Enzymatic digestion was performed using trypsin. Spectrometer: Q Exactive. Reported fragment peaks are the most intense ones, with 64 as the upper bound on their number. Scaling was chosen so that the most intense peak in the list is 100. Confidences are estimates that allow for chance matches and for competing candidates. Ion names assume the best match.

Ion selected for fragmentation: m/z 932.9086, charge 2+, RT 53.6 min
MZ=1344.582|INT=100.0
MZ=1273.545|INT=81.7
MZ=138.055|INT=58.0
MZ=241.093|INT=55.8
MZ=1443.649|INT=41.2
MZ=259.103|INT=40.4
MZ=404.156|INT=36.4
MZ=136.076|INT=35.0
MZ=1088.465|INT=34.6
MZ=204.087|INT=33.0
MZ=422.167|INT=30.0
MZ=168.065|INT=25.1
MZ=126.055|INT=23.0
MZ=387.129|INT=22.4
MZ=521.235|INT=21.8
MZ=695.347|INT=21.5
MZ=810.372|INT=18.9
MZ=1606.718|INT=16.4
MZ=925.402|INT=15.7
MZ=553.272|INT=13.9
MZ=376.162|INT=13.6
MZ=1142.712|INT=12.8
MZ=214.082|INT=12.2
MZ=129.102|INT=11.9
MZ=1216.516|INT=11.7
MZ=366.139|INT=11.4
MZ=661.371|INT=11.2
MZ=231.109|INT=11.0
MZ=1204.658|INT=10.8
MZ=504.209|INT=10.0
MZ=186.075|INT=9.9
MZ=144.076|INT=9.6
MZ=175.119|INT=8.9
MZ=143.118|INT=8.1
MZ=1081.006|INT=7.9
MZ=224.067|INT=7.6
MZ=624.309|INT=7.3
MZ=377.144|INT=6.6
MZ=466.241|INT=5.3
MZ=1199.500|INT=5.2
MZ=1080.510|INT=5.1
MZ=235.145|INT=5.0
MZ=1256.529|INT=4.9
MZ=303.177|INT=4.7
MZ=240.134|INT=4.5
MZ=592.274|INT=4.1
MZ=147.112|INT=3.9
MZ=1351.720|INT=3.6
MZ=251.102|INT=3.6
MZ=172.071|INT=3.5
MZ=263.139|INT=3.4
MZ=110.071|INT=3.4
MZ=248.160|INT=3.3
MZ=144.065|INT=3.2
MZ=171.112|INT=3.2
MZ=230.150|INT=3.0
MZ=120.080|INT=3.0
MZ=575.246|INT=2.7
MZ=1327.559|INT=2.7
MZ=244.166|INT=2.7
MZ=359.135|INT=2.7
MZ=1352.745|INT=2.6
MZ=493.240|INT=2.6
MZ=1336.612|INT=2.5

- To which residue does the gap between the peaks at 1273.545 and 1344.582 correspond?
  Spacing 71.037 -> alanine (A), residue mass 71.037.

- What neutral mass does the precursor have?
  Computed: 1863.803 Da. Method: (m/z − 1.00728) × 2.

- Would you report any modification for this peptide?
  Yes. To report: carbamidomethylation on the N-terminus.

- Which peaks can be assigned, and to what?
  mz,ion
175.12,y1
303.18,y2
466.24,y3
553.27,y4
624.31,y5
695.35,y6
810.37,y7
925.40,y8
1088.47,y9
1216.52,y10
1273.55,y11
1344.58,y12
1443.65,y13
1606.72,y14
172.07,b1
259.10,b2
422.17,b3
521.24,b4
592.27,b5
1199.50,y10-NH3
1256.53,y11-NH3
1327.56,y12-NH3
241.09,b2-H2O
404.16,b3-H2O
504.21,b4-NH3
575.25,b5-NH3
144.08,a1
231.11,a2
493.24,a4
143.12,VA-CO internal
171.11,VA internal
235.15,YV-CO internal
251.10,SY internal
263.14,YV internal
136.08,imm Y

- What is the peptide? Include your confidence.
  [+57.0215]-NSYVAGQYDDAASYQR - 85%

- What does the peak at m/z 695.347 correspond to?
  The annotation at m/z 695.347 is y6, which stands for the last 6 residues (AASYQR), charge 1+.

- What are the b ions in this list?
  b1, b2, b3, b4 and b5.

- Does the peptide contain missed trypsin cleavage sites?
  The peptide contains none.